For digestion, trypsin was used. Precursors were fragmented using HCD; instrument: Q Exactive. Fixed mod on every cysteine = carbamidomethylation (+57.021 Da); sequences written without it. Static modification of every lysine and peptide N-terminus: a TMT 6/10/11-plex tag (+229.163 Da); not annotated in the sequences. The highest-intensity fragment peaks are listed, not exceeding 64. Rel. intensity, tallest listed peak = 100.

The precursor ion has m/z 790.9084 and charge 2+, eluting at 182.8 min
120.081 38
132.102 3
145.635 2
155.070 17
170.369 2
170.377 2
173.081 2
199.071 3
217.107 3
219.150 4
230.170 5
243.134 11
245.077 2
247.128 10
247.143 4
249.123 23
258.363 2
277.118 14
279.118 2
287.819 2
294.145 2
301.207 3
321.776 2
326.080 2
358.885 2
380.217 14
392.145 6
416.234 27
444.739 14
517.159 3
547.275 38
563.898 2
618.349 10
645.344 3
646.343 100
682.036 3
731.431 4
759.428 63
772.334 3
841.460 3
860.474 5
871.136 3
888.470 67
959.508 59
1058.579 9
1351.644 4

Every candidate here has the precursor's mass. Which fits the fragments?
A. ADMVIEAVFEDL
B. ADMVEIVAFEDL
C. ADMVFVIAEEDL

A. b and y ions with a match: 10 for A, 8 for B and 6 for C.

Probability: 99%
Peak identities:
imm(F): 120.081
y1: 132.102
int(VF-28): 219.150
cleaved tag: 230.170
int(IE): 243.134
int(ED): 245.077
y2: 247.128
int(VF): 247.143
int(FE-28): 249.123
int(FE): 277.118
b1: 301.207
int(FED): 392.145
b2: 416.234
b3: 547.275
a4: 618.349
b4: 646.343
a5: 731.431
b5: 759.428
a6: 860.474
b6: 888.470
b7: 959.508
b8: 1058.579